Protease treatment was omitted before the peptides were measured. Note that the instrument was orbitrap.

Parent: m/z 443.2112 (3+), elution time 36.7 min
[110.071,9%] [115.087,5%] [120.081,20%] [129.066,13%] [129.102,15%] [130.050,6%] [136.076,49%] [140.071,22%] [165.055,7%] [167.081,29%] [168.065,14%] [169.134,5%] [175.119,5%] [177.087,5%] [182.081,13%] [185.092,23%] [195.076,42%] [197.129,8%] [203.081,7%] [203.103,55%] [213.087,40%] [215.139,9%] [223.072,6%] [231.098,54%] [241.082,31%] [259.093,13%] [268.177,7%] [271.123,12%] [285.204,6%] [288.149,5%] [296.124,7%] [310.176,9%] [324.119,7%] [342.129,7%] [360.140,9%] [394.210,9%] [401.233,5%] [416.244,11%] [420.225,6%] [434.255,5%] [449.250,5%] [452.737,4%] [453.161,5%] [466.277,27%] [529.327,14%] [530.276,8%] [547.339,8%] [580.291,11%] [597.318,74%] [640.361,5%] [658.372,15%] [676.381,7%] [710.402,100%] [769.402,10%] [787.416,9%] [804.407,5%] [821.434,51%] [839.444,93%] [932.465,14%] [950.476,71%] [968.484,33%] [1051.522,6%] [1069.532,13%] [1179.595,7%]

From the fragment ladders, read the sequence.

In neutral form, the 3+ precursor at m/z 443.2112 has a mass of 1326.612 Da.

y ions: C-terminus first, starting mass water plus a proton (19.018):
y1 182.081: +163.063 = Y
y2 310.176: +128.095 = K
y3 466.277: +156.101 = R
y4 597.318: +131.041 = M
y5 710.402: +113.084 = L/I
y6 839.444: +129.042 = E
y7 968.484: +129.040 = E
y8 1069.532: +101.048 = T
End of the y ladder to MH+: 258.09 = possibly E + E

b series, N-terminal residue first, counted from a proton (1.007):
b2 259.093: +258.086 = possibly E + E
b3 360.140: +101.047 = T

These singly charged ions give only part of the sequence: [258.086]TEELMRKY. L is written for L/I.

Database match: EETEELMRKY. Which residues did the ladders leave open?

EE accounts for the 258.086 gap (calc. 258.085).
Peptide mass: 1326.613 Da (calculated).

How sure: 0.99
Matched peaks: y1 at 182.081, y2 at 310.176, y3 at 466.277, y4 at 597.318, y5 at 710.402, y6 at 839.444, y6++ at 420.225, y7 at 968.484, y8 at 1069.532, b2 at 259.093, b3 at 360.140, y3-NH3 at 449.250, y4-NH3 at 580.291, y6-H2O at 821.434, y7-H2O at 950.476, y8-H2O at 1051.522, b2-H2O at 241.082, b3-H2O at 342.129, a2 at 231.098, int RK at 285.204, int MR at 288.149, int LMR at 401.233, int MRK at 416.244, int LMRK at 529.327, int ELMR at 530.276, Y immonium at 136.076